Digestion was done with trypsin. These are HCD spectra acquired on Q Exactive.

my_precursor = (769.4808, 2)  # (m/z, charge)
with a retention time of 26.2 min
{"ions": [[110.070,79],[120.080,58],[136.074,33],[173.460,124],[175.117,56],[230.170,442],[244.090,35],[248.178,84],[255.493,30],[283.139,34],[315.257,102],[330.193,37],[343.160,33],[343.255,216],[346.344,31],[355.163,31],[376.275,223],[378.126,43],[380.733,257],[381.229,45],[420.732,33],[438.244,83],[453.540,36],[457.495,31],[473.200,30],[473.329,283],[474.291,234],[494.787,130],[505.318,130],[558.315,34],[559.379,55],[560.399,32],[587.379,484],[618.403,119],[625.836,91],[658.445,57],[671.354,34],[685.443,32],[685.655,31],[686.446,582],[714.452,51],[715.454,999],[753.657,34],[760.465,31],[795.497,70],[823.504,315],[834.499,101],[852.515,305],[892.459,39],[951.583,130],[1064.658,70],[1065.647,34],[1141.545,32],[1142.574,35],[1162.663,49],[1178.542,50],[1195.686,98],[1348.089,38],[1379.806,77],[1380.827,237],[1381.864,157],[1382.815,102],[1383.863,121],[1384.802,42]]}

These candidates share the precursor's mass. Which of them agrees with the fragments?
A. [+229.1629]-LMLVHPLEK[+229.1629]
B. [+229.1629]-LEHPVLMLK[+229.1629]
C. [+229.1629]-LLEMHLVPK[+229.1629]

[+229.1629]-LMLVHPLEK[+229.1629], labeled A.

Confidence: 99%
Peak identities: 715.454: y4, 686.446: b4, 587.379: b3, 230.170: cleaved tag, 823.504: b5, 852.515: y5, 474.291: b2, 376.275: y1, 343.255: b1, 951.583: y6, 505.318: y2, 618.403: y3, 315.257: a1, 834.499: y5-H2O, 110.070: imm(H), 1064.658: y7, 559.379: a3, 760.465: prec-H2O++